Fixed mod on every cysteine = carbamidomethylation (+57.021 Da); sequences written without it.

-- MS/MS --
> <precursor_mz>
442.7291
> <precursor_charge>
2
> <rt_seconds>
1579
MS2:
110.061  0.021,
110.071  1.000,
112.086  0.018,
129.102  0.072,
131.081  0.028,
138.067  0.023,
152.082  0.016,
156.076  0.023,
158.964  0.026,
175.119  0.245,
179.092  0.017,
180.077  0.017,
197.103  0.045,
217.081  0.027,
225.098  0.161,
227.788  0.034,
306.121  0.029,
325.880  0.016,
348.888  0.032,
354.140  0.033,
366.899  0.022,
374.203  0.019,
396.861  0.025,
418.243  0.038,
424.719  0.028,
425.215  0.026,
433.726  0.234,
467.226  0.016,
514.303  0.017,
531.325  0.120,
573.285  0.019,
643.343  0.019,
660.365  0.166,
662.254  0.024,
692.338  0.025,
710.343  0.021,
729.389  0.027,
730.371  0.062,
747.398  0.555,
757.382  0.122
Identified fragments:
* 175.119 = y1+
* 418.243 = y3+
* 531.325 = y4+
* 660.365 = y5+
* 747.398 = y6+
* 374.203 = y6++
* 225.098 = b2+
* 354.140 = b3+
* 467.226 = b4+
* 710.343 = b6+
* 643.343 = y5-NH3+
* 729.389 = y6-H2O+
* 730.371 = y6-NH3+
* 692.338 = b6-H2O+
* 197.103 = a2+
* 433.726 = p-H2O++
* 217.081 = internal SE
* 110.071 = immonium H
* 112.086 = immonium R-NH3
Ranked matches:
* HSELKDR - 0.90
Mods: none
Calculated monoisotopic mass: 883.4512 Da
Explained intensity: 82%
Cleavages seen: 5 of 6
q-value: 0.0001
Organism: Mus musculus
Measured neutral mass: 883.444 Da
Stretches of unproven order: K5-D6

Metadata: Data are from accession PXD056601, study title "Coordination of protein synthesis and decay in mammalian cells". Source organism: Mus musculus. The sample was digested using trypsin. Data were collected with HCD fragmentation on Orbitrap Exploris 480.